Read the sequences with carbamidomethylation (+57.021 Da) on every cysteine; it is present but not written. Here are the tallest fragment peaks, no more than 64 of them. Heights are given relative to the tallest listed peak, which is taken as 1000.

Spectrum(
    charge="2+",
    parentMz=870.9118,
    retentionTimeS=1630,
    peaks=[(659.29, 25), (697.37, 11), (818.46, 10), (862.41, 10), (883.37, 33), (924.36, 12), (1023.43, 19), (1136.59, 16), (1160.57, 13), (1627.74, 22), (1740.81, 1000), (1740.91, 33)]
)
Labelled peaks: {"924.36": "y8+", "1023.43": "y9+ +V", "1627.74": "y15+", "862.41": "precursor-NH3++", "1740.81": "precursor+"}
Peptide candidates:
1. LPVDGVHVGQSDMACR, probability 60%

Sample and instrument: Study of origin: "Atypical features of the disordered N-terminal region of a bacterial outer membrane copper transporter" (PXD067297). The sample was obtained from Caulobacter vibrioides NA1000. Peptides were produced with trypsin as the protease. For these measurements the instrument was timsTOF Pro.